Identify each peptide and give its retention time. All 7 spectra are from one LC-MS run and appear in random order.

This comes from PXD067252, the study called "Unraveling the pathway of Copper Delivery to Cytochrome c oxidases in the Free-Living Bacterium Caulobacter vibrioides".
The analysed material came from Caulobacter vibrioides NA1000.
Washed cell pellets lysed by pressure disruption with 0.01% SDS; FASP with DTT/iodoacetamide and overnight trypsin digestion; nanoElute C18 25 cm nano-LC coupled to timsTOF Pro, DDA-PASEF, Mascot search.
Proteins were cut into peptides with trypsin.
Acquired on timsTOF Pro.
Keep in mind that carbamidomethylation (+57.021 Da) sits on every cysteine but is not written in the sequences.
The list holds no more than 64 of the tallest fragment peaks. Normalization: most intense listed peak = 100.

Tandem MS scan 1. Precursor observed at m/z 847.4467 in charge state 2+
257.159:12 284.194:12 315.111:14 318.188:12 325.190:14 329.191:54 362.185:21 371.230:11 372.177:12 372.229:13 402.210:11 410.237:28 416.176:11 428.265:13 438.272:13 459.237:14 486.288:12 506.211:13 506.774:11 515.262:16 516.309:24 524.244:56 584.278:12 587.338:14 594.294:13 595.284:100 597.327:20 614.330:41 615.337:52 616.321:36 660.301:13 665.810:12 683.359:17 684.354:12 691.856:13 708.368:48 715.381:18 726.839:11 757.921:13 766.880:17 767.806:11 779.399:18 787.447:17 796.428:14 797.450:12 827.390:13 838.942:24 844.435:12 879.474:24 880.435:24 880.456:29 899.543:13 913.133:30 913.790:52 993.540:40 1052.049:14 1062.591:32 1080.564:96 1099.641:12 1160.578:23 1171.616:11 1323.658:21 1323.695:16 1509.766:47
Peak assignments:
- b_3, 284.194
- b_4, 371.230
- b_5-H2O, 410.237
- y_4, 524.244
- y_5, 595.284
- b_6, 614.330
- b_7-H2O, 683.359
- y_6, 708.368
- y_7, 779.399
- b_8-H2O, 796.428
- prec-NH3²⁺, 838.942
- y_8, 880.456
- y_9, 993.540
- y_10, 1080.564
- y_12, 1323.658
- y_14, 1509.766
First choice: AIVSGWSITALAYDAR - 0.99
Retention time: 44.2 min

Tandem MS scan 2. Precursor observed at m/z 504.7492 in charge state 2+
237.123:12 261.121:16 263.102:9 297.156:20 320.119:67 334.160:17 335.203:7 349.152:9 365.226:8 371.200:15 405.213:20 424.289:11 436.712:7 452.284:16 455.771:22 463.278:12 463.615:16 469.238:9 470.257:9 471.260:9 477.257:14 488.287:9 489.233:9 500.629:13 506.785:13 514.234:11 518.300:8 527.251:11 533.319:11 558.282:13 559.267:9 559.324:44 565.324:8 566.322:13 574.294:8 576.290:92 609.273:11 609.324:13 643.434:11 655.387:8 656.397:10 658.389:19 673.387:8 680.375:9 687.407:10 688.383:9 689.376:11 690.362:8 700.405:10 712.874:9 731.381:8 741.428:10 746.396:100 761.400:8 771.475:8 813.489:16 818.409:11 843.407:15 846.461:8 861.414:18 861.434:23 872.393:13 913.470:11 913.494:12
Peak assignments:
- b_2, 263.102
- y_5-NH3, 559.267
- y_5, 576.290
- y_6, 689.376
- y_7, 746.396
- y_8-H2O, 843.407
First choice: FDGLAGCLR - 0.99
Retention time: 32.2 min

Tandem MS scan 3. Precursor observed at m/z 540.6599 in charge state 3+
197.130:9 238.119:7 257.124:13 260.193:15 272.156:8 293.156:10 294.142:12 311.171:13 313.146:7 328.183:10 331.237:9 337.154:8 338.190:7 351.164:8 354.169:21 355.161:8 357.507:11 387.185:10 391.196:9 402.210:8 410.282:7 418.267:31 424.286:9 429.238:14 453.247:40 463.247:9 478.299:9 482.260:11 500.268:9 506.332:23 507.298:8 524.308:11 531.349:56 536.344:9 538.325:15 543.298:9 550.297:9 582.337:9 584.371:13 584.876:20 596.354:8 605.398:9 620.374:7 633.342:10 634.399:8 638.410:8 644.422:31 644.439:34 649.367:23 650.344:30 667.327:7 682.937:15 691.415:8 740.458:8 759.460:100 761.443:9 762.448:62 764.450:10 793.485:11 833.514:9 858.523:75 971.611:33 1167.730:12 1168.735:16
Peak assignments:
- int. PV, 197.130
- b_3, 257.124
- y_2, 260.193
- int. NPV, 311.171
- int. LVD, 328.183
- y_3, 331.237
- b_4-NH3, 337.154
- y_4, 418.267
- b_5, 453.247
- int. PVPVL, 506.332
- int. PVLVD, 524.308
- y_5, 531.349
- b_6, 550.297
- y_11²⁺, 584.371
- int. PVPVLV, 605.398
- y_6, 644.439
- b_7, 649.367
- y_7, 759.460
- b_8, 762.448
- y_8, 858.523
- y_9, 971.611
- y_11, 1167.730
- y_11 iso1, 1168.735
First choice: AANPVPVLVDILSALK - 0.99
Retention time: 46.0 min

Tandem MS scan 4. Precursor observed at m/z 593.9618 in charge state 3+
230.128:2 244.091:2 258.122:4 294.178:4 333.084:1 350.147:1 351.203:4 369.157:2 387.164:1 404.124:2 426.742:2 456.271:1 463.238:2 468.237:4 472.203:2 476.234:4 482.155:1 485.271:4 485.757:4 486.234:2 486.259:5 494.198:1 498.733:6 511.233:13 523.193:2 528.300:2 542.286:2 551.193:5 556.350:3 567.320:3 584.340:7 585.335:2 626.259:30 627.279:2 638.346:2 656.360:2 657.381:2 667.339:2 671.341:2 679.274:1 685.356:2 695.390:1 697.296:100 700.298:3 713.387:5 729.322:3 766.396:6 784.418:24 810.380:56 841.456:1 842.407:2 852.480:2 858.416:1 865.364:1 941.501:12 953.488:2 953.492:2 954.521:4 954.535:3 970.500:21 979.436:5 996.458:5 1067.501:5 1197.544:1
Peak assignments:
- int. AW-CO, 230.128
- int. DQ, 244.091
- int. AW, 258.122
- y_2, 294.178
- int. DCG, 333.084
- y_3, 351.203
- int. EAW-H2O, 369.157
- int. EAW, 387.164
- int. ADCG, 404.124
- int. DQVE, 472.203
- b_4, 485.271
- b_8²⁺, 485.757
- int. VEAW, 486.234
- y_8²⁺, 498.733
- y_4, 511.233
- b_5, 584.340
- y_5, 626.259
- y_6, 697.296
- b_6, 713.387
- b_7, 784.418
- y_7, 810.380
- b_8, 970.500
- y_8-NH3, 979.436
- y_8, 996.458
- y_9, 1067.501
First choice: LKDQVEAWLADCGFK - 0.99
Retention time: 39.3 min

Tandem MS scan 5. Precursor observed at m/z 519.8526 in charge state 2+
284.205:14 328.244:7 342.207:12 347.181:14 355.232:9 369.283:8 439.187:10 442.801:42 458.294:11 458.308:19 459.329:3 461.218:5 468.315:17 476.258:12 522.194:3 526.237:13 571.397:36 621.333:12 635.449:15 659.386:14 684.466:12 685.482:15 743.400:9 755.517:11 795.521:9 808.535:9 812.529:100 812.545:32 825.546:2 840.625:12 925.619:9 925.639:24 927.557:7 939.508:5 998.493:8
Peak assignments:
- b_4, 355.232
- y_4, 458.308
- b_5, 468.315
- y_5, 571.397
- y_6, 684.466
- y_7, 755.517
- y_8-NH3, 795.521
- y_8, 812.529
- y_9, 925.619
First choice: ILGAILVLAR - 0.99
Retention time: 43.9 min

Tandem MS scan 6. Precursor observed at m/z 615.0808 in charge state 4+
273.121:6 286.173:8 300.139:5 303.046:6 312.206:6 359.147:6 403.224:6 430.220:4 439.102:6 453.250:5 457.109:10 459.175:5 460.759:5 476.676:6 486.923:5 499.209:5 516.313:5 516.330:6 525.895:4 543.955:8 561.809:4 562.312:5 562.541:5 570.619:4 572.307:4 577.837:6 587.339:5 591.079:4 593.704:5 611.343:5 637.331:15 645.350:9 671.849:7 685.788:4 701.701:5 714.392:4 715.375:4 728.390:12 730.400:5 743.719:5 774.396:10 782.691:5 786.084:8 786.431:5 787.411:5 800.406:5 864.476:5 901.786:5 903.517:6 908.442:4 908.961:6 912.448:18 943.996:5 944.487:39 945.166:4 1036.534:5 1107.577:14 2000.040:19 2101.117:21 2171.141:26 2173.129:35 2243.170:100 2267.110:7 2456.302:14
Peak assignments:
- y_2-NH3, 273.121
- b_3, 286.173
- y_3, 403.224
- y_4, 516.313
- y_10²⁺, 637.331
- y_5, 645.350
- y_6, 774.396
- y_21³⁺, 786.084
- y_16²⁺, 943.996
- y_17, 2000.040
- y_18, 2101.117
- y_20, 2243.170
First choice: TLAATIADKDLAHAYKEELLDR - 0.99
Retention time: 38.2 min

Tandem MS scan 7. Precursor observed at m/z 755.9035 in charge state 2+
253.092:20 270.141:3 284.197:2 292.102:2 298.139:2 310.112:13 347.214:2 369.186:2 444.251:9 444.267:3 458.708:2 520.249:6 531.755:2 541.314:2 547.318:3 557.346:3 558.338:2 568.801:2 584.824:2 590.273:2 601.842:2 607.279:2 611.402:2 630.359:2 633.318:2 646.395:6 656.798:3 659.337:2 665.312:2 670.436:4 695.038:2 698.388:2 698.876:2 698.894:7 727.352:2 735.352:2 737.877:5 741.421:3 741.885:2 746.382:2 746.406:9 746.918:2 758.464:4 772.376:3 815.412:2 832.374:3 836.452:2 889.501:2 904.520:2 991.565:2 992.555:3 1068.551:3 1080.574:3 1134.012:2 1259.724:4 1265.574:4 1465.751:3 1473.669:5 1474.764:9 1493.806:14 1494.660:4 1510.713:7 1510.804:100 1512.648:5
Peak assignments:
- b_2, 253.092
- b_3-H2O, 292.102
- b_3, 310.112
- y_4, 444.251
- b_5, 520.249
- y_5, 557.346
- b_6, 607.279
- y_13²⁺, 698.388
- y_8, 904.520
- y_9, 991.565
First choice: DHGPLSFSLLPATR - 0.99
Retention time: 40.7 min